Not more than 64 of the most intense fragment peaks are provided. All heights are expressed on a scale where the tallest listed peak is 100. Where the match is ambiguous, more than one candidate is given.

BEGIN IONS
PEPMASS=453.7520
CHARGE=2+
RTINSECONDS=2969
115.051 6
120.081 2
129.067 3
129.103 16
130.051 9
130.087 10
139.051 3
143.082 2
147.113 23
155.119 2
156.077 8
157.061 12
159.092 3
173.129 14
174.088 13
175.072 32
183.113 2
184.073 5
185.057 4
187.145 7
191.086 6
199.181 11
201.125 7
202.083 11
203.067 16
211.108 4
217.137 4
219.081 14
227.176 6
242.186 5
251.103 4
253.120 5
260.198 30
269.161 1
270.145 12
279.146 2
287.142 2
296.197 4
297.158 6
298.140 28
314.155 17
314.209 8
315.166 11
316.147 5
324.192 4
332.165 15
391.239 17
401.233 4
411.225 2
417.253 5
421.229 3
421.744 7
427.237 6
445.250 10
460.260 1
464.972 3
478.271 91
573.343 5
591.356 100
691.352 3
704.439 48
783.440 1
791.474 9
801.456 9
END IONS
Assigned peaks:
y1: 147.113
y2: 260.198
y3: 391.239
y4: 478.271
y5: 591.356
y6: 704.439
y7: 791.474
b2: 203.067
y1-H2O: 129.103
y1-NH3: 130.087
y2-H2O: 242.186
y4-H2O: 460.260
y5-H2O: 573.343
b2-H2O: 185.057
b3-H2O: 298.140
b4-H2O: 411.225
a2: 175.072
SL-CO internal: 173.129
SL-H2O internal: 183.113
SM-CO internal: 191.086
LI-CO internal: 199.181
SL internal: 201.125
SM internal: 219.081
LI internal: 227.176
SLI-H2O internal: 296.197
ISM-H2O internal: 314.155
SLI internal: 314.209
ISM internal: 332.165
LISM internal: 445.250
Match: N[Deamidated]SLISMLK [90%] or NSLISMLK selected as M+1 [10%]
The 1 Da shift has two readings: isotope or deamidation.
Formula: C39H71N9O13S; Error: +0.3 ppm; Stretches of unproven order: none

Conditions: Organism(s): Homo sapiens. Digestion of the proteins employed trypsin. The method of fragmentation was HCD.